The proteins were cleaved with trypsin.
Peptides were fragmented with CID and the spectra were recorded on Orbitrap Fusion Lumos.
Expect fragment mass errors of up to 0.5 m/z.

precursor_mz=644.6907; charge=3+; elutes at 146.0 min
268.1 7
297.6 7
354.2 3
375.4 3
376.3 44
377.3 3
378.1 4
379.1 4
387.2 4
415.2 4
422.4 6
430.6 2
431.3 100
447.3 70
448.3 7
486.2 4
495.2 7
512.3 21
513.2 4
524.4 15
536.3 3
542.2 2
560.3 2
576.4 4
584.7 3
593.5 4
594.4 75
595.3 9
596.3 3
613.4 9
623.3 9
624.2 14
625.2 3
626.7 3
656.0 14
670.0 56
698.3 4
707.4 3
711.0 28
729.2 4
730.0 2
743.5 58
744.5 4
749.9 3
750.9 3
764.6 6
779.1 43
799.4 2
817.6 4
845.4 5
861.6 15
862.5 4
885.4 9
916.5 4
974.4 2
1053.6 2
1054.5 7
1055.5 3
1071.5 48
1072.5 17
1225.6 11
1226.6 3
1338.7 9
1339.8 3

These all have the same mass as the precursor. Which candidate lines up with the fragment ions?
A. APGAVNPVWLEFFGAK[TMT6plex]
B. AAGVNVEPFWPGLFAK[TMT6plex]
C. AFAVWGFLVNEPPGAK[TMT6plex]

Best fit: B
Ion types: b and y; matched: 5 for A, 17 for B and 4 for C.

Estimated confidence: very high
Peak identities: 376.3 = y1; 447.3 = y2; 594.4 = y3; 297.6 = y3++; 707.4 = y4; 354.2 = y4++; 764.6 = y5; 861.6 = y6; 431.3 = y6++; 524.4 = y7++; 711.0 = y10++; 817.6 = y12++; 512.3 = b6; 885.4 = b9; 1071.5 = b10; 536.3 = b10++; 1225.6 = b12; 613.4 = b12++; 1338.7 = b13; 670.0 = b13++; 743.5 = b14++; 779.1 = b15++; 495.2 = b6-NH3; 623.3 = b7-H2O; 624.2 = b7-NH3; 1053.6 = b10-H2O; 1054.5 = b10-NH3; 377.3 = y1 M+1; 448.3 = y2 M+1; 513.2 = b6 M+1; 595.3 = y3 M+1; 625.2 = b7-NH3 M+1; 862.5 = y6 M+1; 1055.5 = b10-NH3 M+1; 1072.5 = b10 M+1; 1226.6 = b12 M+1; 1339.8 = b13 M+1